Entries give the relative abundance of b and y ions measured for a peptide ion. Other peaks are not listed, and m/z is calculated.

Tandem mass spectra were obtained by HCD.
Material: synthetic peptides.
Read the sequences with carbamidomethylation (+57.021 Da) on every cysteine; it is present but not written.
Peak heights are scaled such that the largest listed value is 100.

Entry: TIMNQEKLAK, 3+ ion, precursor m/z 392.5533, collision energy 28
147.113(82) <y1>
215.139(31) <b2>
218.150(23) <y2>
331.234(17) <y3>
415.740(40) <y7++>
459.329(6) <y4>
481.260(100) <y8++>
537.802(13) <y9++>
588.372(29) <y5>
716.430(37) <y6>
830.473(53) <y7>

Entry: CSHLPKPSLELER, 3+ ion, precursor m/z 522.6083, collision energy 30
175.119(25) <y1>
248.070(7) <b2>
298.136(2) <b5++>
304.162(6) <y2>
362.184(11) <b6++>
385.129(58) <b3>
410.710(15) <b7++>
417.246(22) <y3>
422.232(95) <y7++>
454.226(6) <b8++>
498.213(62) <b4>
510.768(6) <b9++>
534.806(26) <y9++>
546.288(42) <y4>
575.290(2) <b10++>
591.348(24) <y10++>
595.266(3) <b5>
659.372(41) <y5>
659.878(11) <y11++>
703.394(3) <y12++>
723.361(10) <b6>
746.404(63) <y6>
843.457(100) <y7>
1068.605(18) <y9>

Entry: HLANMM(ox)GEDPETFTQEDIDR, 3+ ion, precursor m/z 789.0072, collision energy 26
175.119(11) <y1>
251.150(6) <b2>
290.146(10) <y2>
386.167(5) <b7++>
403.230(11) <y3>
436.230(5) <b4>
438.707(3) <y7++>
508.202(4) <b9++>
512.241(4) <y8++>
518.257(15) <y4>
556.729(11) <b10++>
562.765(4) <y9++>
567.271(10) <b5>
621.250(6) <b11++>
647.299(30) <y5>
671.774(4) <b12++>
675.812(65) <y11++>
714.306(28) <b6>
771.328(20) <b7>
775.358(31) <y6>
876.406(67) <y7>
900.370(27) <b8>
1015.397(100) <b9>
1023.474(38) <y8>
1124.522(40) <y9>
1241.493(22) <b11>
1342.540(6) <b12>
1350.617(21) <y11>

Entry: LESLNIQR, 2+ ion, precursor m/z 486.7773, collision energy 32
175.119(10) <y1>
243.134(28) <b2>
303.178(8) <y2>
322.198(1) <y5++>
330.166(6) <b3>
416.262(7) <y3>
443.250(1) <b4>
530.305(23) <y4>
557.293(1) <b5>
643.389(12) <y5>
730.421(100) <y6>
859.463(22) <y7>